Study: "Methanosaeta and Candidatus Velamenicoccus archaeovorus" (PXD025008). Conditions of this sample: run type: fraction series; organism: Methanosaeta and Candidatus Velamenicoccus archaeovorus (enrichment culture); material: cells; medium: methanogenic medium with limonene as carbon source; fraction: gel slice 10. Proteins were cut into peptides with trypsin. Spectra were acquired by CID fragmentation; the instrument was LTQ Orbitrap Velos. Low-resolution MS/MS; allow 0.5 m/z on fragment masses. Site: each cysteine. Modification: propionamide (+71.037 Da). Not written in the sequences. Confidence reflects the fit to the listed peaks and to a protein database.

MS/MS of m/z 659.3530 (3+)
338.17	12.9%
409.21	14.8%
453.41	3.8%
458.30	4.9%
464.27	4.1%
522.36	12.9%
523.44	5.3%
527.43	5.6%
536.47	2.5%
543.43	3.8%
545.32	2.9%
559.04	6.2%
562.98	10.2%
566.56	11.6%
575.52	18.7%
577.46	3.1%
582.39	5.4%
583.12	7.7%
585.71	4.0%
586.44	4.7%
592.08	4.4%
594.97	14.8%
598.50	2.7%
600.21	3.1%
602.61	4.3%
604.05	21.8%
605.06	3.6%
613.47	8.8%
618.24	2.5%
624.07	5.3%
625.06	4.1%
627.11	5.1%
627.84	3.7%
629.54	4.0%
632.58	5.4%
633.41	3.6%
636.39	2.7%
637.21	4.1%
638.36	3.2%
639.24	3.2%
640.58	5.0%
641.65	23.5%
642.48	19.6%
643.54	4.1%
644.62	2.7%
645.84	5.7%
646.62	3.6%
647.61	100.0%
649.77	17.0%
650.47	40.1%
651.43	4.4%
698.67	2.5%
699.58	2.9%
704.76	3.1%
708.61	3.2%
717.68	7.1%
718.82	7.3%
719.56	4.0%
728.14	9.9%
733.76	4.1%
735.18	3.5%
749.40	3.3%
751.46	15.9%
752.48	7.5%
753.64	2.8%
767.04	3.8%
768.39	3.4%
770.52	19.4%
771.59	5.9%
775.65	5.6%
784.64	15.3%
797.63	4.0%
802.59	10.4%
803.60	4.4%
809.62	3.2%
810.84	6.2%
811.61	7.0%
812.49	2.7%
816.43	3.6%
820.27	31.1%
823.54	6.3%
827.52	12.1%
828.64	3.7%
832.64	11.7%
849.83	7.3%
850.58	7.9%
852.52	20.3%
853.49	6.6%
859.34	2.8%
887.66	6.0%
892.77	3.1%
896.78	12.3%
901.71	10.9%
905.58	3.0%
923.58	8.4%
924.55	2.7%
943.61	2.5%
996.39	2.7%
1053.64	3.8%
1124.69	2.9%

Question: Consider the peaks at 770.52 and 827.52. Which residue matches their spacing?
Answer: Subtraction gives 57.00, which matches the residue mass of glycine (G) (57.02).

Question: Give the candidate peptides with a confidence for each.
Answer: ALKTEVQGPEATTQIAYR
Chance of being right: 0.99

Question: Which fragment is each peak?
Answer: 338.17 (y2); 409.21 (y3); 522.36 (y4); 650.47 (y5); 751.46 (y6); 852.52 (y7); 923.58 (y8); 575.52 (y10(2+)); 604.05 (y11(2+)); 832.64 (y15(2+)); 896.78 (y16(2+)); 543.43 (b5); 770.52 (b7); 827.52 (b8); 1053.64 (b10); 1124.69 (b11); 562.98 (b11(2+)); 613.47 (b12(2+)); 728.14 (b14(2+)); 784.64 (b15(2+)); 820.27 (b16(2+)); 901.71 (b17(2+)); 905.58 (y8-H2O); 566.56 (y10-H2O(2+)); 594.97 (y11-H2O(2+)); 523.44 (y4 iso1); 651.43 (y5 iso1); 771.59 (b7 iso1); 828.64 (b8 iso1); 853.49 (y7 iso1)

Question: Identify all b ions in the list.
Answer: b5, b7, b8, b10, b11, b12, b14, b15, b16 and b17.

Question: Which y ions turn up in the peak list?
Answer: y2, y3, y4, y5, y6, y7, y8, y10, y11, y15 and y16.